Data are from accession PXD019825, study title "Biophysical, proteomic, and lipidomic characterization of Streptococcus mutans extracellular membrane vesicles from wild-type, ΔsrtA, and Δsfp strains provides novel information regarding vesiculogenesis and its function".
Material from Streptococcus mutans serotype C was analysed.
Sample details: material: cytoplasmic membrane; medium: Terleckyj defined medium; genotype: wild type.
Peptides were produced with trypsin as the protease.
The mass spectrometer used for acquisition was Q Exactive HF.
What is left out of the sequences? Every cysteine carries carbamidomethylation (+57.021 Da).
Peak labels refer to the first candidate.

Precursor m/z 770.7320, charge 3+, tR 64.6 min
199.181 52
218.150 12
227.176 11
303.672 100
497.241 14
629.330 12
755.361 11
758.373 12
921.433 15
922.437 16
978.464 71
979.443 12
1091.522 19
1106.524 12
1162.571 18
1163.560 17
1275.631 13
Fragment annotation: y2 (218.150), y5 (629.330), y6 (758.373), y7 (921.433), y8 (978.464), y10 (1162.571), b2 (227.176), a2 (199.181), y7 iso1 (922.437)
Rank 1: IIKNDANHELAIGYETFYAK (prob. 90%)
Modifications: none
Formula: C106H160N26O32
Theoretical neutral mass: 2309.1692 Da
Precursor mass error: +2.2 ppm
Explained intensity: 52%
Backbone bonds with an ion: 7 of 19
Neutral mass: 2309.174 Da